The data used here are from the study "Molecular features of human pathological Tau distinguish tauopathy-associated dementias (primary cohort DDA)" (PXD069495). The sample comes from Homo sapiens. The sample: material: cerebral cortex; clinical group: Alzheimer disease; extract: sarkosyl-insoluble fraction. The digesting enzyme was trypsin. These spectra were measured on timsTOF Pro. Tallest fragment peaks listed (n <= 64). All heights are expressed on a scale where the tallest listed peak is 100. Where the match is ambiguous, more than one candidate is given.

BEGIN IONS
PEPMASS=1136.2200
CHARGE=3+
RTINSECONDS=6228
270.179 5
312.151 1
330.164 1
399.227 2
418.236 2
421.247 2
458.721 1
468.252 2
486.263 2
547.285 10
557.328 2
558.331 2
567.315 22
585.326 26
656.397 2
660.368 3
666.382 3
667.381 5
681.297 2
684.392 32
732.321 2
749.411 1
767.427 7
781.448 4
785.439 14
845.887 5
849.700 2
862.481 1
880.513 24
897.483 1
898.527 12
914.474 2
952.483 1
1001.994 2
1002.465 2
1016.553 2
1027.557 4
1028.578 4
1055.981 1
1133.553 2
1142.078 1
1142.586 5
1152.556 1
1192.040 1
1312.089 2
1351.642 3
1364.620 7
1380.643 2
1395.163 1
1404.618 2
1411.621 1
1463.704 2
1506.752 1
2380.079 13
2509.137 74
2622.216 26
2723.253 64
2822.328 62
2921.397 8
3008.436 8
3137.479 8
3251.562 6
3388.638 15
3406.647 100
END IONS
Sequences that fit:
1) GVIESVVTIEDDFITVVQTTTDEGESGSHSVR: good
Mods: none
Formula: C144H232N38O57
Calculated mass: 3405.6424 Da
Error: -1.2 ppm
Explained intensity: 84%
Bonds covered: 12 of 31
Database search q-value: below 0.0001
Protein's organism: Homo sapiens
Neutral mass: 3405.638 Da
Labelled peaks: b3 = 270.179; int IES = 330.164; b4 = 399.227; b5-H2O = 468.252; b5 = 486.263; a6 = 557.328; b6-H2O = 567.315; b6 = 585.326; a7 = 656.397; b7-H2O = 666.382; y13++ = 681.297; b7 = 684.392; b8-H2O = 767.427; b8 = 785.439; b9-H2O = 880.513; b9 = 898.527; y19++ = 1001.994; b10 = 1027.557; b11 = 1142.586; y22 = 2380.079; y23 = 2509.137; y24 = 2622.216; y25 = 2723.253; b27 = 2822.328; y27 = 2921.397; y28 = 3008.436; y29 = 3137.479; prec = 3406.647